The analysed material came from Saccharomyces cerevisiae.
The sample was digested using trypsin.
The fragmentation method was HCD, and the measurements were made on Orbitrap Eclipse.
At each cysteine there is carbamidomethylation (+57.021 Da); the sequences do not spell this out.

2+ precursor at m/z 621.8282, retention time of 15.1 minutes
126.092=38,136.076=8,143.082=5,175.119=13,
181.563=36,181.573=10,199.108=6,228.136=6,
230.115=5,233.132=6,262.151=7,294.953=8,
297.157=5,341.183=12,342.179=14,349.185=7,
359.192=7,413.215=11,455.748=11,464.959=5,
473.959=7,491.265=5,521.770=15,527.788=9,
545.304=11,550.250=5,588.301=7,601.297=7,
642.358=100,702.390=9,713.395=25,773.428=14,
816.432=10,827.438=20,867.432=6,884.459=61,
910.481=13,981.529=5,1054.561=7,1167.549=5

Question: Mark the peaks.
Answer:
126.092 immonium K(ac)-NH3
175.119 y1
228.136 int K(ac)G
262.151 y2
341.183 b3-H2O
342.179 int K(ac)GN
349.185 y3
359.192 b3
413.215 int K(ac)GNA
527.788 y10^2+
545.304 y5
601.297 b6
642.358 y6
713.395 y7
827.438 y8
867.432 y9-NH3
884.459 y9
1054.561 y10

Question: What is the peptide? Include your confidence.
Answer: TSK(ac)GNAPPVSSR
Conf.: 0.99

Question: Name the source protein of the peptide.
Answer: Serine/threonine-protein kinase KIN4 (KIN4, Q01919), residues 690 to 701.

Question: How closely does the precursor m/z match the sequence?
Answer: Calculated m/z: 621.8255; error: +4.4 ppm.